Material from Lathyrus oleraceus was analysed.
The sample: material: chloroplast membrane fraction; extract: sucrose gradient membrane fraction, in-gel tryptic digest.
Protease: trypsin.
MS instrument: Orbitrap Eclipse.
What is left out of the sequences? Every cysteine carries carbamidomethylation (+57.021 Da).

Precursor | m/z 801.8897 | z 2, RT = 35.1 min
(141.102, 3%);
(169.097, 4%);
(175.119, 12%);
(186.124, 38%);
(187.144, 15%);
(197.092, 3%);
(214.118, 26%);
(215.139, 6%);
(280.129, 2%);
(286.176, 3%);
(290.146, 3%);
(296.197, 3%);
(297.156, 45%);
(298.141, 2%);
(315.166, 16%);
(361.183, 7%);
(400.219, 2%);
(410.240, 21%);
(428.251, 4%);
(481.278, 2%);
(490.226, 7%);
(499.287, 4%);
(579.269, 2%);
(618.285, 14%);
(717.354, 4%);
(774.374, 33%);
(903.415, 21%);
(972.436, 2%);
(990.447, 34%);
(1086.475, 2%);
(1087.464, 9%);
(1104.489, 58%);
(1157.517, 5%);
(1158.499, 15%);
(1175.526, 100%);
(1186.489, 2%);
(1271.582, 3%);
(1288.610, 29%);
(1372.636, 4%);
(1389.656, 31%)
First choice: NVTIANSEGVQEADR - high
Modified residues: none
Molecular formula: C64H107N21O27
Calculated monoisotopic mass: 1601.7645 Da
Explained intensity: 97%
Bond coverage: 13 of 14
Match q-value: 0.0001
Taxon: Pisum sativum
Precursor neutral mass: 1601.765 Da
Order not shown by the fragments: N1-V2
Peak labels: 1175.53 [y11], 1104.49 [y10], 297.16 [b3-H2O], 186.12 [a2], 990.45 [y9], 774.37 [y7], 1389.66 [y13], 1288.61 [y12], 214.12 [b2], 903.42 [y8], 410.24 [b4-H2O], 315.17 [b3], 187.14 [int. TI-CO], 1158.50 [y11-NH3], 618.29 [y5], 175.12 [y1], 1087.46 [y10-NH3], 490.23 [y4], 361.18 [y3], 215.14 [int. TI], 1157.52 [y11-H2O], 499.29 [b5], 717.35 [y6], 428.25 [b4], 1372.64 [y13-NH3], 286.18 [int. TIA], 197.09 [b2-NH3], 290.15 [y2], 1271.58 [y12-NH3], 1086.48 [y10-H2O], 298.14 [b3-NH3], 481.28 [b5-H2O], 400.22 [int. TIAN], 972.44 [y9-H2O]